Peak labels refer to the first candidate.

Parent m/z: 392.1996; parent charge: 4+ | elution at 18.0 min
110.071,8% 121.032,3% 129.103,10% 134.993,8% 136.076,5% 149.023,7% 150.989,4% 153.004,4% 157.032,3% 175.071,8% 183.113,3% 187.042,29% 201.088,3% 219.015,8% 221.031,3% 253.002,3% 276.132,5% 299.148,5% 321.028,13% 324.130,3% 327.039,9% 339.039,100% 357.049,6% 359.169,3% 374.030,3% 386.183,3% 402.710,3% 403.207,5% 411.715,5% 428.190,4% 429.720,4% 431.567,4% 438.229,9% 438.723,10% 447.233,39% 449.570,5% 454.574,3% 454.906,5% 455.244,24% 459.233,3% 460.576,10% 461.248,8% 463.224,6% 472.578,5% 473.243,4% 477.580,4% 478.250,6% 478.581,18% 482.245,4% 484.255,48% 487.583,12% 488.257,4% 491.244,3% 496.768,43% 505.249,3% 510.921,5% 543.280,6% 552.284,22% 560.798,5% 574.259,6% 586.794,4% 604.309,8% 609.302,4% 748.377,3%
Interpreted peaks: y5 609.302 | y7++ +QR 447.233 | y8++ +V 496.768 | y9++ +Q 560.798 | y10++ +S 604.309 | y10+++ 403.207 | y11+++ +R 455.244 | y12+++ +S 484.255 | b3 +DSR 359.169 | b5 +SQ 574.259 | y2-H2O 201.088 | y6-NH3 748.377 | y7-H2O++ 438.229 | y7-NH3++ 438.723 | y8-NH3++ 488.257 | y9-NH3++ 552.284 | b4-H2O 428.190 | a2 175.071 | SRSQ internal 459.233 | imm Y 136.076
Interpretation: DSRSQVQRARYEA
Est. probability: 99%
Theoretical neutral mass: 1564.7706 Da
Precursor mass error: -0.8 ppm
Share of listed intensity explained: 41%
Cleavages seen: 7 of 12
From protein: Proteasome subunit alpha type-6 (PSMA6, P60900)
Species: Homo sapiens
Neutral mass: 1564.769 Da
Order taken from the database: Q7-R8, A9-A13

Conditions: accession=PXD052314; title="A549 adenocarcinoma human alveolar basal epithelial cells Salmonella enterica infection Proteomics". Organisms in this study: Escherichia coli and Homo sapiens. A549 cells infected with Salmonella enterica; MAPP proteasome-peptide isolation, proteasome pull-down and whole-cell extract; trypsin digestion for shotgun; label-free LC-MS/MS on Orbitrap Exploris 480. Sample conditions: strain: A549; material: cells. The peptides under study were measured in the absence of a protease digestion step. MS/MS on Orbitrap Exploris 480, fragmentation by HCD.